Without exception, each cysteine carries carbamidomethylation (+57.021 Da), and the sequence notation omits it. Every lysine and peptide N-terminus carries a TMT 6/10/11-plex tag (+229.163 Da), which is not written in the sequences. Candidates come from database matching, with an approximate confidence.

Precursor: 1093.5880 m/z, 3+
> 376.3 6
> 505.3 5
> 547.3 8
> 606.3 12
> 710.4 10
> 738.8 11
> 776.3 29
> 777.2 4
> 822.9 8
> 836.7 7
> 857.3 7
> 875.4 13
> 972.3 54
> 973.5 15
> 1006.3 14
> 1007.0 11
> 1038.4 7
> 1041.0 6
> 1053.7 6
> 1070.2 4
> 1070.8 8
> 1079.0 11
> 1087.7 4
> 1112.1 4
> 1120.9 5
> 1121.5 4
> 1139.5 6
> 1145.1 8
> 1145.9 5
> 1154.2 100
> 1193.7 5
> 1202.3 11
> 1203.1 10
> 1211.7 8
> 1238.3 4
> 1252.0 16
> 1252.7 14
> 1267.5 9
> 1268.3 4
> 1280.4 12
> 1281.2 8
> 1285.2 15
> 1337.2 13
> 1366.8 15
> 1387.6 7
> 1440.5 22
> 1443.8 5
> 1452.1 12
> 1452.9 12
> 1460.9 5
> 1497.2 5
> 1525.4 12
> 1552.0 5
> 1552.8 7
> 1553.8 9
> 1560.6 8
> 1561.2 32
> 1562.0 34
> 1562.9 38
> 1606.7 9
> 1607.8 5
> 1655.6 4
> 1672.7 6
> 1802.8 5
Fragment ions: 376.3 is y_1, 505.3 is y_2, 606.3 is y_3, 776.3 is y_5, 875.4 is y_6, 1038.4 is y_7, 1139.5 is y_8, 1267.5 is y_9, 1606.7 is y_12, 1802.8 is y_14, 1053.7 is y_16^2, 1154.2 is y_18^2, 1211.7 is y_19^2, 1285.2 is y_20^2, 1366.8 is y_21^2, 1440.5 is y_22^2, 547.3 is b_3, 710.4 is b_4, 972.3 is b_6, 738.8 is b_10^2, 1672.7 is b_12, 836.7 is b_12^2, 1006.3 is b_15^2, 1120.9 is b_17^2, 1252.0 is b_19^2, 1280.4 is b_20^2, 1337.2 is b_21^2, 1387.6 is b_22^2, 1452.1 is b_23^2, 1145.1 is y_18-H2O^2, 1655.6 is b_12-NH3, 1112.1 is b_17-H2O^2, 1193.7 is b_18-H2O^2, 1202.3 is b_18^2 or y_19-H2O^2, 777.2 is y_5 13C, 973.5 is b_6 13C, 1607.8 is y_12 13C
Likeliest peptide: GLFYFDNSFRPVPLEQTYVGITEK [99%]
PTMs: only the fixed ones; Formula: C149[13C]8H234N32[15N]2O42; Bond coverage: 17 of 23; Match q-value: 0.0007; Source protein: U5 small nuclear ribonucleoprotein 200 kDa helicase (Snrnp200, Q6P4T2); Residues: 672-695; Taxon: Mus musculus

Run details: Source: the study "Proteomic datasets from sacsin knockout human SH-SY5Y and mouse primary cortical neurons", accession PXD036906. The analysed material came from Mus musculus. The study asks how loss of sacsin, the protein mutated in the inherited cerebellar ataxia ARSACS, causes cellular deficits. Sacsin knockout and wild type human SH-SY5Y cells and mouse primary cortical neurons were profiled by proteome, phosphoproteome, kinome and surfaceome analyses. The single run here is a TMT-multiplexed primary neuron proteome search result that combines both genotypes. Digest: trypsin. Fragmented using CID. The fragment scans are low resolution (about ±0.5 m/z).